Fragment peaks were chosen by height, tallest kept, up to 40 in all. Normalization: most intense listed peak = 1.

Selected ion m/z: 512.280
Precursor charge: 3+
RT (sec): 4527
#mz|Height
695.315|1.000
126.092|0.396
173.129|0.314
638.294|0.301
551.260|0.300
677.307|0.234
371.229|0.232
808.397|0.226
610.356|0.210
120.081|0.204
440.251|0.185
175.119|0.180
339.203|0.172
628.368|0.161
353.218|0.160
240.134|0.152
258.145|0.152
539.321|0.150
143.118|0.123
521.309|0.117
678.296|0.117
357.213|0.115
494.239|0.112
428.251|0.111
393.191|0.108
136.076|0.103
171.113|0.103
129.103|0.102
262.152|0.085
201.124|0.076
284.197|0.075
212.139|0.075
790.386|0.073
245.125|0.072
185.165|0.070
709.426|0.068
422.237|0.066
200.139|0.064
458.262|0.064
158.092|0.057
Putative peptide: [Acetyl]-SIKSVAVLGSGTMSR [65%]; or SIK[Acetyl]SVAVLGSGTMSR [30%]
Peaks accounted for (first sequence): 695.315 (y7), 638.294 (y6), 551.260 (y5), 677.307 (y7-H2O), 371.229 (b3), 808.397 (y8), 610.356 (b6-H2O), 440.251 (b4-H2O), 175.119 (y1), 628.368 (b6), 353.218 (b3-H2O), 240.134 (SVA-H2O internal), 258.145 (SVA internal), 539.321 (b5-H2O), 143.118 (VA-CO internal), 357.213 (SVAV internal), 494.239 (y4), 393.191 (y3), 171.113 (VA internal), 262.152 (y2), 284.197 (AVL internal), 790.386 (y8-H2O), 245.125 (y2-NH3), 709.426 (b7-H2O), 458.262 (b4), 158.092 (y1-NH3)

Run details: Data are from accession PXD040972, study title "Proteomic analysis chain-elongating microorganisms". The peptides result from digestion with trypsin. The measurements used Q Exactive as the mass spectrometer and HCD for fragmentation.